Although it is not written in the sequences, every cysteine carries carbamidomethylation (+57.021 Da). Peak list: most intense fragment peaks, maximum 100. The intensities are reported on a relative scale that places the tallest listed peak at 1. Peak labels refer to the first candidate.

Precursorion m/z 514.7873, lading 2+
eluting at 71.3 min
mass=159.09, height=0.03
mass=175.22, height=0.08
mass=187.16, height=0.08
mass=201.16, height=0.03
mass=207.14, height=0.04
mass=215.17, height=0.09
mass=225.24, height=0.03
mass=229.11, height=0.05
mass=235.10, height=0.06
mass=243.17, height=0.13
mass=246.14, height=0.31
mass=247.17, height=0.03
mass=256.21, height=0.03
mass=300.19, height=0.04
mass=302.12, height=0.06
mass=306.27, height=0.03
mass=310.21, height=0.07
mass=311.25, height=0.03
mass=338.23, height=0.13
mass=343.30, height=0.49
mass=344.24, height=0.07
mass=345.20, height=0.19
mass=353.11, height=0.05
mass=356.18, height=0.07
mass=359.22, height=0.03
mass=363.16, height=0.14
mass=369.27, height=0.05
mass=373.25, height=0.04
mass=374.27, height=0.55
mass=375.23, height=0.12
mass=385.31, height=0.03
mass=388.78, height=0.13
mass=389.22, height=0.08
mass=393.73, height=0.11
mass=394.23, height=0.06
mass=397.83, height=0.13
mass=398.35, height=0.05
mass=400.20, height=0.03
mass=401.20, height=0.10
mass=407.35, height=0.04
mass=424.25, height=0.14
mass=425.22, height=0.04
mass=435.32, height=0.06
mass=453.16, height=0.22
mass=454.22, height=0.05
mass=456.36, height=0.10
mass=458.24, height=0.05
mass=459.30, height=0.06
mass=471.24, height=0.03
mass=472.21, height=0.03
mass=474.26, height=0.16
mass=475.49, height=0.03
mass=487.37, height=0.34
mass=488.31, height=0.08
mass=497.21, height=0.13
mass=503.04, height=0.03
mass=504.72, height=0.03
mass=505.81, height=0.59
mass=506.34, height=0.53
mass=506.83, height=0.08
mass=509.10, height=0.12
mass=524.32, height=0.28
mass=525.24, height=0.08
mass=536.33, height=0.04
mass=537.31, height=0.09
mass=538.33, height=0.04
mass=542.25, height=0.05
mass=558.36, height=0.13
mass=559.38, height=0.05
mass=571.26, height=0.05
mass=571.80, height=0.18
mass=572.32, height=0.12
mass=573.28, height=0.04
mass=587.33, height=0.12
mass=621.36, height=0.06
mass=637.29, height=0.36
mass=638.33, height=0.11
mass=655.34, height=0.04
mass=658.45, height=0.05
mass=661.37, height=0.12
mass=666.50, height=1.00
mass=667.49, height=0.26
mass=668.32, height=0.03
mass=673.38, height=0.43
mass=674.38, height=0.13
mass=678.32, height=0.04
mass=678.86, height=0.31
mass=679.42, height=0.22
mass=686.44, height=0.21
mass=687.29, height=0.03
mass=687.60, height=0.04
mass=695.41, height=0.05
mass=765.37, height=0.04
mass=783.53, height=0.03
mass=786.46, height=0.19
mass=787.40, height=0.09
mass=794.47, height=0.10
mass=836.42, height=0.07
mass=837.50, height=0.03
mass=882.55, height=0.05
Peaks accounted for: 175.22 is y1, 215.17 is a2, 225.24 is b2-H2O, 229.11 is y2-NH3, 243.17 is b2, 246.14 is y2, 338.23 is b3-H2O, 374.27 is y3, 375.23 is y3 13C, 393.73 is y7++, 453.16 is b4-H2O, 454.22 is b4-H2O 13C, 471.24 is b4, 487.37 is y4, 488.31 is y4 13C, 505.81 is parent-H2O++, 524.32 is b5-H2O, 525.24 is b5-H2O 13C, 542.25 is b5, 558.36 is y5, 559.38 is y5 13C, 637.29 is b6-H2O, 638.33 is b6-H2O 13C, 673.38 is y6, 674.38 is y6 13C, 765.37 is b7-H2O, 783.53 is b7, 786.46 is y7, 787.40 is y7 13C, 836.42 is b8-H2O, 882.55 is y8-NH3
Candidate: ELIDALQAR - high
Modified residues: none
Elemental formula: C44H77N13O15
Mass error: -6.0 ppm
Backbone bonds with an ion: 7 of 8
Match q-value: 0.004
Neutral mass: 1027.560 Da
Order not shown by the fragments: E1-L2

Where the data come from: Biological source: Prymnesium parvum. Lyophilized cells lysed in urea/SDS buffer, sonicated, reduced (DTT), alkylated (IAA), trypsin digested; nanoLC C18 (150 mm) 183-min gradient, Orbitrap Fusion positive mode, data-dependent HCD with ion-trap MS2. Digestion: trypsin. Fragmentation: CID; instrument: Orbitrap Fusion. Fragment tolerance: 0.5 m/z.